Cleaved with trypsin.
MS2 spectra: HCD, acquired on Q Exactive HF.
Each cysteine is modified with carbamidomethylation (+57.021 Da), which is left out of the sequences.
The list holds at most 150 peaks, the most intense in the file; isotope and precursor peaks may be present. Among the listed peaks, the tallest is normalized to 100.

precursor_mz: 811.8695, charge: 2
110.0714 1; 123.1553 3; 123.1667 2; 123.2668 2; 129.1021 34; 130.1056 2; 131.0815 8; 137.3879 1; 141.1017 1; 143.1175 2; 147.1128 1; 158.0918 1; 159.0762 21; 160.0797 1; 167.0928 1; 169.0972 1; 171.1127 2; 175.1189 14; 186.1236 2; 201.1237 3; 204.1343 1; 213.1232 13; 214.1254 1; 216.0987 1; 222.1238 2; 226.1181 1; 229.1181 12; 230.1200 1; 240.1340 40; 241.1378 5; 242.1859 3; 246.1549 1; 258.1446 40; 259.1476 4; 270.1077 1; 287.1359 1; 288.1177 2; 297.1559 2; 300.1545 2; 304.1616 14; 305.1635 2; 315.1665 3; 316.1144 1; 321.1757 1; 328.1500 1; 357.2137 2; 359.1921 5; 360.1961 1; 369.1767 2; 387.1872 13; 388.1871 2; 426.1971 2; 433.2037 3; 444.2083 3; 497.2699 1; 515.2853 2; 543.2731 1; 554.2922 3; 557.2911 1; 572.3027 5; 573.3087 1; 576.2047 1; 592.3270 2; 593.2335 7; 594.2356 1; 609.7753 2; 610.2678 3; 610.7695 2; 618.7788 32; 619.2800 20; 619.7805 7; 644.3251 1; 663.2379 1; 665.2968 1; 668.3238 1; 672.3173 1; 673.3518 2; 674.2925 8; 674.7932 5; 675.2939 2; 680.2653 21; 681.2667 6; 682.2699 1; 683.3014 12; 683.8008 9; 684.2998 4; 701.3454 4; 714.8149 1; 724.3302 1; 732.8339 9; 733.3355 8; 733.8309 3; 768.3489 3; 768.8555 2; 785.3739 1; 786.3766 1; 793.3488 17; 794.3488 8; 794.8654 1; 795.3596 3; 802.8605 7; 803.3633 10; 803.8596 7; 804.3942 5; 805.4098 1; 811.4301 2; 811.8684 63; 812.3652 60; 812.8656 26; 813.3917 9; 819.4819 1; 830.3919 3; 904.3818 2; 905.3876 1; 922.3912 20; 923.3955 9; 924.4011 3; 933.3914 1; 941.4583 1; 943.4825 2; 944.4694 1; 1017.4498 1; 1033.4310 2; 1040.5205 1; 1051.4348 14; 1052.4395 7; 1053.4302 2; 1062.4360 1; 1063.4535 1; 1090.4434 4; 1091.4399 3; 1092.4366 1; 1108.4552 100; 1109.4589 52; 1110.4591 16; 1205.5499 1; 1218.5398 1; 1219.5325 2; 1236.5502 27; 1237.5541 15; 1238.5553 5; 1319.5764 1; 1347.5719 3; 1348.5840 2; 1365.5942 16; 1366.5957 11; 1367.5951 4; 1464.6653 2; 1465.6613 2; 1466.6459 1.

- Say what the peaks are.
  175.1189 is y1 +R | 304.1616 is y2 +E | 433.2037 is y3 +E | 593.2335 is y4 +C | 680.2653 is y5 +S | 793.3488 is y6 +L | 922.3912 is y7 +E | 1051.4348 is y8 +E | 1108.4552 is y9 +G | 1236.5502 is y10 +K | 618.7788 is y10^2 | 1365.5942 is y11 +E | 683.3014 is y11^2 | 1464.6653 is y12 +V | 732.8339 is y12^2 | 768.3489 is y13^2 +A | 159.0762 is b2 +SA | 258.1446 is b3 +V | 387.1872 is b4 +E | 515.2853 is b5 +K | 572.3027 is b6 +G | 701.3454 is b7 +E | 830.3919 is b8 +E | 1319.5764 is b12 | 158.0918 is y1-NH3 | 287.1359 is y2-NH3 | 576.2047 is y4-NH3 | 663.2379 is y5-NH3 | 904.3818 is y7-H2O | 1033.4310 is y8-H2O | 1090.4434 is y9-H2O | 1218.5398 is y10-H2O | 1219.5325 is y10-NH3 | 609.7753 is y10-H2O^2 | 610.2678 is y10-NH3^2 | 1347.5719 is y11-H2O | 674.2925 is y11-H2O^2 | 240.1340 is b3-H2O | 369.1767 is b4-H2O | 497.2699 is b5-H2O | 554.2922 is b6-H2O | 131.0815 is a2 | 359.1921 is a4 | 673.3518 is a7 | 802.8605 is parent-H2O^2 | 803.3633 is parent-NH3^2 | 811.8684 is parent^2 | 143.1175 is internal AV-CO | 171.1127 is internal AV | 186.1236 is internal KG | 201.1237 is internal LS | 229.1181 is internal VE | 297.1559 is internal EKG-H2O | 300.1545 is internal AVE | 315.1665 is internal EKG | 316.1144 is internal GEE | 357.2137 is internal VEK | 444.2083 is internal EKGE | 160.0797 is b2 isotope | 230.1200 is internal VE isotope | 241.1378 is b3-H2O isotope | 259.1476 is b3 isotope | 305.1635 is y2 isotope | 360.1961 is a4 isotope | 388.1871 is b4 isotope | 573.3087 is b6 isotope | 594.2356 is y4 isotope | 610.7695 is y10-NH3^2 isotope | 619.2800 is y10^2 isotope | 619.7805 is y10^2 2nd isotope | 674.7932 is y11-H2O^2 isotope | 675.2939 is y11-H2O^2 2nd isotope | 681.2667 is y5 isotope | 682.2699 is y5 2nd isotope | 683.8008 is y11^2 isotope | 684.2998 is y11^2 2nd isotope | 733.3355 is y12^2 isotope | 733.8309 is y12^2 2nd isotope | 768.8555 is y13^2 isotope | 794.3488 is y6 isotope | 803.8596 is parent-NH3^2 isotope | 812.3652 is parent^2 isotope | 812.8656 is parent^2 2nd isotope | 905.3876 is y7-H2O isotope | 923.3955 is y7 isotope | 924.4011 is y7 2nd isotope | 1052.4395 is y8 isotope | 1091.4399 is y9-H2O isotope | 1092.4366 is y9-H2O 2nd isotope | 1109.4589 is y9 isotope | 1110.4591 is y9 2nd isotope | 1237.5541 is y10 isotope | 1238.5553 is y10 2nd isotope | 1348.5840 is y11-H2O isotope | 1366.5957 is y11 isotope | 1367.5951 is y11 2nd isotope | 1465.6613 is y12 isotope

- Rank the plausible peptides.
  SAVEKGEELSCEER, probability 0.99

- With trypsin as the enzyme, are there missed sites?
  Yes, 1: after K5.

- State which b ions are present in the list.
  b2, b3, b4, b5, b6, b7, b8 and b12.

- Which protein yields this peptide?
  Palmitoyltransferase (SFN, F7CIM1), residues 266 to 279; number of other genes with the same peptide: 3.